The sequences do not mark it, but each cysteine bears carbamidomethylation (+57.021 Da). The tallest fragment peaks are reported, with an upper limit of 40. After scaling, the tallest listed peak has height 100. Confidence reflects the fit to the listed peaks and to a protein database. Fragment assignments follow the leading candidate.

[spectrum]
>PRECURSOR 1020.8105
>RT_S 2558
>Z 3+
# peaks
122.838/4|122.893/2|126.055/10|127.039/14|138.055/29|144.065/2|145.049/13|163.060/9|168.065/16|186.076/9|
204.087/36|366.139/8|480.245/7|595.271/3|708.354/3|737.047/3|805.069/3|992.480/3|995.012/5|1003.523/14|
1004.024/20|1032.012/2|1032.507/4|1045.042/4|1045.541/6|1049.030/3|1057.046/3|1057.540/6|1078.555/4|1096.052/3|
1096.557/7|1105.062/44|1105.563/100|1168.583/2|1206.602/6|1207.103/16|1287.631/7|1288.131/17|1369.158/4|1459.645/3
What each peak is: none made
Candidates: unknown
Measured neutral mass: 3059.410 Da

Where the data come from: organism=Homo sapiens. Recorded for this sample: material: right atrium biopsy; clinical group: mitral valve regurgitation; fraction: 8. The protease used was trypsin. Instrument and fragmentation method: Q Exactive, HCD.